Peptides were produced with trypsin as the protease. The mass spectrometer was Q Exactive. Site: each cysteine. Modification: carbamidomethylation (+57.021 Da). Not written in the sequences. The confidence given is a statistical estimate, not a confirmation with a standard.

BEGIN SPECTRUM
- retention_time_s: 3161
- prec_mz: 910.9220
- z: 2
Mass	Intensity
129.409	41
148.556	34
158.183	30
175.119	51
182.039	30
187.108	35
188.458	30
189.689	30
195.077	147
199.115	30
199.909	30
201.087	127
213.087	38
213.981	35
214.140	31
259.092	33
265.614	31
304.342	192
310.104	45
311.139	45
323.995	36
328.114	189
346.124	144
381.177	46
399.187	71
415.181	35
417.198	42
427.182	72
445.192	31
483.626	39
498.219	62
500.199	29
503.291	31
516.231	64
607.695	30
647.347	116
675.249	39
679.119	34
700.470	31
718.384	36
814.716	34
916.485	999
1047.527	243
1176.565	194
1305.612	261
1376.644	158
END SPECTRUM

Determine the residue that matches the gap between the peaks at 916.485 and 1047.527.
The step is 131.042; methionine (M) has residue mass 131.040 and matches it.

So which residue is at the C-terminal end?
R (arginine).

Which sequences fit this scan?
ETDVAEEMPTAGSASAVR
Probability: 0.99

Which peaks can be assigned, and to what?
175.119 -> y1, 503.291 -> y5, 647.347 -> y7, 718.384 -> y8, 916.485 -> y10, 1047.527 -> y11, 1176.565 -> y12, 1305.612 -> y13, 1376.644 -> y14, 346.124 -> b3, 445.192 -> b4, 516.231 -> b5, 213.087 -> b2-H2O, 328.114 -> b3-H2O, 427.182 -> b4-H2O, 498.219 -> b5-H2O, 417.198 -> a4, 201.087 -> internal AE, 259.092 -> internal EE, 415.181 -> internal DVAE

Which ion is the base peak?
You are looking at y10 at m/z 916.485, which corresponds to the last 10 residues (PTAGSASAVR), charge 1+.

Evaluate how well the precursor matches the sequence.
The error is +2.0 ppm relative to the theoretical m/z of 910.9202.

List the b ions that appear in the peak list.
b3, b4 and b5.

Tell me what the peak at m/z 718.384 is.
m/z 718.384: y8, the last 8 residues (AGSASAVR), charge 1+.